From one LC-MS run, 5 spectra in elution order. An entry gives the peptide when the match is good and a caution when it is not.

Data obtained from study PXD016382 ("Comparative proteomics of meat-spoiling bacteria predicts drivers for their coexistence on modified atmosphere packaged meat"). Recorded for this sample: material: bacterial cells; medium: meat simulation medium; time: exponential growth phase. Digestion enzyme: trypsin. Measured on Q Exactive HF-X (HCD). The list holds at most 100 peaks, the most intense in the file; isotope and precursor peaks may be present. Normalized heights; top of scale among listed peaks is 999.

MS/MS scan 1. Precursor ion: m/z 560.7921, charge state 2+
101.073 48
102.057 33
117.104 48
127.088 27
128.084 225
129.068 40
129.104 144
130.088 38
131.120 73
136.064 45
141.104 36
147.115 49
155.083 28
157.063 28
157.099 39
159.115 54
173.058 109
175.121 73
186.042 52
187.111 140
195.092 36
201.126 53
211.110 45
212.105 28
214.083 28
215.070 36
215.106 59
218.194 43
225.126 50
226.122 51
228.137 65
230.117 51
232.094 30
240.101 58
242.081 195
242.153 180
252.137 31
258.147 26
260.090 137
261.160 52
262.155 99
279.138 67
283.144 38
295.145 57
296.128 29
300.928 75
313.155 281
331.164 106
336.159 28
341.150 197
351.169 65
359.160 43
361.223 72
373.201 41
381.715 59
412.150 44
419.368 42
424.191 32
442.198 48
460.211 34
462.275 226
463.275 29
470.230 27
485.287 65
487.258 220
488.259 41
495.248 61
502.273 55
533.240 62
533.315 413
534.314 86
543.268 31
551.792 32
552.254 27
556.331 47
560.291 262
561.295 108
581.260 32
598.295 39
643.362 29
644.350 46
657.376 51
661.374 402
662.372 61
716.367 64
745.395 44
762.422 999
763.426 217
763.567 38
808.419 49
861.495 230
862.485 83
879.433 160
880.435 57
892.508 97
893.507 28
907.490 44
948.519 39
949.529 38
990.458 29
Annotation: 175.121 y(1), 262.155 y(2), 361.223 y(3), 462.275 y(4), 533.315 y(5), 661.374 y(6), 762.422 y(7), 381.715 y(7)++, 861.495 y(8), 948.519 y(9), 173.058 b(2), 260.090 b(3), 359.160 b(4), 460.211 b(5), 643.362 y(6)-H2O, 644.350 y(6)-NH3, 745.395 y(7)-NH3, 373.201 y(7)-NH3++, 242.081 b(3)-H2O, 341.150 b(4)-H2O, 442.198 b(5)-H2O, 232.094 a(3), 331.164 a(4), 551.792 prec-H2O++, 101.073 imm. Q, 463.275 y(4) isotope, 534.314 y(5) isotope, 662.372 y(6) isotope, 763.426 y(7) isotope, 949.529 y(9) isotope
Match: GN[+0.9840]SVTQATVSR
Chance of being right: 0.99
Calculated monoisotopic mass: 1119.5520 Da
Backbone bonds with an ion: 9 of 10
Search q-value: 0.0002
Observed mass: 1119.570 Da
Residues the ladder does not order: G1-N2

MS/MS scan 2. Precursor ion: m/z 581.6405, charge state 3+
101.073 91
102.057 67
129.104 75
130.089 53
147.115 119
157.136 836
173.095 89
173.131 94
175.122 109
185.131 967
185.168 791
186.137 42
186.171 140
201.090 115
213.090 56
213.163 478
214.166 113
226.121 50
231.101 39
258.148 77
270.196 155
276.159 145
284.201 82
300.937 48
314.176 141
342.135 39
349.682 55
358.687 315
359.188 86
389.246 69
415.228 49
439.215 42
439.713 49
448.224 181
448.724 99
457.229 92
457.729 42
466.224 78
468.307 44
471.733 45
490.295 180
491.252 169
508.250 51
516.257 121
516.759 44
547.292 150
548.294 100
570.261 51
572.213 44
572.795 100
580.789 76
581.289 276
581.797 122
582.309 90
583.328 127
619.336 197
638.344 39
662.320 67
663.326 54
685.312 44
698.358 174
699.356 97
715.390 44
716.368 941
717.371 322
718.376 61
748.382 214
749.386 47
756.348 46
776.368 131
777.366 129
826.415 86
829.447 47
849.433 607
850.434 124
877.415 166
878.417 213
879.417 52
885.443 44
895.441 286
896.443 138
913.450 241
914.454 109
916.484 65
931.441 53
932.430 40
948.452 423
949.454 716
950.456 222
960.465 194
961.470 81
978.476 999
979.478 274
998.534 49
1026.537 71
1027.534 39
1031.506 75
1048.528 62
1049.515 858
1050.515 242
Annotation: 147.115 y(1), 276.159 y(2), 491.252 y(4), 716.368 y(6), 358.687 y(6)++, 829.447 y(7), 415.228 y(7)++, 916.484 y(8), 270.196 b(2), 583.328 b(5), 698.358 b(6), 349.682 b(6)++, 826.415 b(7), 913.450 b(8), 457.229 b(8)++, 1026.537 b(9), 129.104 y(1)-H2O, 130.089 y(1)-NH3, 258.148 y(2)-H2O, 175.122 b(3)-H2O++, 895.441 b(8)-H2O, 448.224 b(8)-H2O++, 998.534 a(9), 570.261 PQSQE internal, 101.073 imm. Q, 102.057 imm. E, 359.188 y(6)++ isotope, 448.724 b(8)-H2O++ isotope, 457.729 b(8)++ isotope, 699.356 b(6) isotope, 717.371 y(6) isotope, 718.376 y(6) 2nd isotope, 896.443 b(8)-H2O isotope, 914.454 b(8) isotope, 1027.534 b(9) isotope
Match: RIPTDDQSLPQSQEK selected as M+1
Chance of being right: 0.99
Calculated monoisotopic mass: 1740.8642 Da
Backbone bonds with an ion: 9 of 14
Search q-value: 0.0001
Observed mass: 1741.900 Da (M+1 peak)
Residues the ladder does not order: R1-I2, P3-D5, P10-Q11, S12-Q13

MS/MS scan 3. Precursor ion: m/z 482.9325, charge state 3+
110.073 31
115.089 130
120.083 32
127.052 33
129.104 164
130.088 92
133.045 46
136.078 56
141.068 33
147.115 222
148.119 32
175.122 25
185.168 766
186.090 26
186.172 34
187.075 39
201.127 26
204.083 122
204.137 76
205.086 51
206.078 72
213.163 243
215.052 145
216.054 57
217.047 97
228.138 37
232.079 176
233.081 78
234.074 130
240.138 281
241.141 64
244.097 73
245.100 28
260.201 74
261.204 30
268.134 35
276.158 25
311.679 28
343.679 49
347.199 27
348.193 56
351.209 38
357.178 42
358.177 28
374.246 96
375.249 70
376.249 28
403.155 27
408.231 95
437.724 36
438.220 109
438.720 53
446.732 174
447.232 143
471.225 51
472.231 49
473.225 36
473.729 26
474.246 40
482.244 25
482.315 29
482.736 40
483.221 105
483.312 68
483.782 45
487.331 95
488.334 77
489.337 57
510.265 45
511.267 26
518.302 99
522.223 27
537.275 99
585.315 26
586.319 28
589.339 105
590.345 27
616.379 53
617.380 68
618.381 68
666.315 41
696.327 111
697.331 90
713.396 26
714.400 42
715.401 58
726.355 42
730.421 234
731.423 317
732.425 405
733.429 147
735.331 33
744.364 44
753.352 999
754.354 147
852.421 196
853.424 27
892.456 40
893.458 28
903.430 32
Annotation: 147.115 y(1), 204.137 y(2), 348.193 y(4), 518.302 y(6), 589.339 y(7), 744.364 b(6), 129.104 y(1)-H2O, 130.088 y(1)-NH3, 240.138 b(2)-NH3, 120.083 b(2)-H2O++, 726.355 b(6)-H2O, 148.119 y(1) isotope, 241.141 b(2)-NH3 isotope, 590.345 y(7) isotope
Match: KQQEETLAGLGSGK selected as M+1
Chance of being right: 0.90
Calculated monoisotopic mass: 1444.7522 Da
Backbone bonds with an ion: 6 of 13
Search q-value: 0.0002
Observed mass: 1445.776 Da (M+1 peak)
Residues the ladder does not order: K1-T6, G9-L10, G11-S12

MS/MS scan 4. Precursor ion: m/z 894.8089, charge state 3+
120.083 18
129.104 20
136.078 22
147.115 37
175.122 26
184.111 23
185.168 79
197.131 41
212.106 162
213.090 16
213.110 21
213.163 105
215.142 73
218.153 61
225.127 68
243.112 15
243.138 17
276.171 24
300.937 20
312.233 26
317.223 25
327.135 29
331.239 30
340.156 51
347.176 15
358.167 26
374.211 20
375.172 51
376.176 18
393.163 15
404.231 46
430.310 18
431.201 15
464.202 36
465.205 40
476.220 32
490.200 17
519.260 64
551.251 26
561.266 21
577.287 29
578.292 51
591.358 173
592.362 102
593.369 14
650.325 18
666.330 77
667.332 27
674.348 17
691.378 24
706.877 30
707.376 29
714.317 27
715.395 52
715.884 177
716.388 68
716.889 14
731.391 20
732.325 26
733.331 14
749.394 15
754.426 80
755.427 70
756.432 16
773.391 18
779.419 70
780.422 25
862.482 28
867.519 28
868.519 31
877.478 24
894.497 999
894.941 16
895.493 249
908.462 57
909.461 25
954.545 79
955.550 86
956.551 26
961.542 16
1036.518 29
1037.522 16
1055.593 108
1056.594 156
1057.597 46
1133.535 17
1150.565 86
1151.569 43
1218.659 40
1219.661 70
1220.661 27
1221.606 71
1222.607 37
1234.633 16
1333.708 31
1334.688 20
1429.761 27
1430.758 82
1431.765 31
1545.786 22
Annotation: 175.122 y(1), 276.171 y(2), 404.231 y(3), 519.260 y(4), 666.330 y(5), 779.419 y(6), 908.462 y(7), 1036.518 y(8), 1150.565 y(9), 1221.606 y(10), 1334.688 y(11), 213.163 b(2), 312.233 b(3), 862.482 b(8), 961.542 b(9), 1133.535 y(9)-NH3, 185.168 a(2), 243.112 AGN internal, 120.083 imm. F, 136.078 imm. Y, 667.332 y(5) isotope, 780.422 y(6) isotope, 909.461 y(7) isotope, 1037.522 y(8) isotope, 1151.569 y(9) isotope, 1222.607 y(10) isotope
Match: VIVSTYQAVSGAGNLANQELFDQTR selected as M+1
Chance of being right: 0.95
Calculated monoisotopic mass: 2680.3457 Da
Backbone bonds with an ion: 15 of 24
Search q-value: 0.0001
Observed mass: 2681.405 Da (M+1 peak)
Residues the ladder does not order: V1-I2, S4-A8, S10-N14

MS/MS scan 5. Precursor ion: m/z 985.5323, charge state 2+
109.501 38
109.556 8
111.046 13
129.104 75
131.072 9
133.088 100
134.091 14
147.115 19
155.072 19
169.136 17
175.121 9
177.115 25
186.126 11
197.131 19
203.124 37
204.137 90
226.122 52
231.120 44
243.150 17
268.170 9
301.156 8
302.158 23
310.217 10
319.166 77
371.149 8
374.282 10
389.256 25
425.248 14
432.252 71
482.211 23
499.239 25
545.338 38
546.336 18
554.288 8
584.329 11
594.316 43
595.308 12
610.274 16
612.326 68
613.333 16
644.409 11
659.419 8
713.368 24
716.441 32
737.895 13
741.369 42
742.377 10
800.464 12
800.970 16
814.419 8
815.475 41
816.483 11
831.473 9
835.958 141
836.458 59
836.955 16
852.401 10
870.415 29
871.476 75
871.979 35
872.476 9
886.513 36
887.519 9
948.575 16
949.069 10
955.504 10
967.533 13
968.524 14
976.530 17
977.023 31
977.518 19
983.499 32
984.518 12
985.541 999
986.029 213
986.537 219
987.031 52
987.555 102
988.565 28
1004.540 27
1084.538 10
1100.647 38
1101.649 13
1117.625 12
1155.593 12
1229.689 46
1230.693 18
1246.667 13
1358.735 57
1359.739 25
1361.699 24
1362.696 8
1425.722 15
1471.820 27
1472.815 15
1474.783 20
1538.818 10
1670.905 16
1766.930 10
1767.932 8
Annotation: 147.115 y(1), 204.137 y(2), 319.166 y(3), 432.252 y(4), 545.338 y(5), 644.409 y(6), 815.475 y(8), 886.513 y(9), 987.555 y(10), 1100.647 y(11), 1229.689 y(12), 1358.735 y(13), 1471.820 y(14), 800.464 y(15)++, 371.149 b(3), 499.239 b(4), 612.326 b(5), 741.369 b(6), 870.415 b(7), 983.499 b(8), 1155.593 b(10), 1425.722 b(13), 713.368 b(13)++, 1538.818 b(14), 1766.930 b(16), 129.104 y(1)-H2O, 186.126 y(2)-H2O, 301.156 y(3)-H2O, 482.211 b(4)-NH3, 594.316 b(5)-H2O, 852.401 b(7)-H2O, 584.329 a(5), 955.504 a(8), 976.530 prec-H2O++, 977.023 prec-NH3++, 243.150 NK internal, 613.333 b(5) isotope, 742.377 b(6) isotope, 800.970 y(15)++ isotope, 816.483 y(8) isotope, 887.519 y(9) isotope, 977.518 prec-NH3++ isotope, 988.565 y(10) isotope, 1101.649 y(11) isotope, 1230.693 y(12) isotope, 1359.739 y(13) isotope, 1472.815 y(14) isotope, 1767.932 b(16) isotope
Match: C[+39.9949]LNKLEEITAGNVIIDGK
Chance of being right: 0.70
Observed mass: 1969.050 Da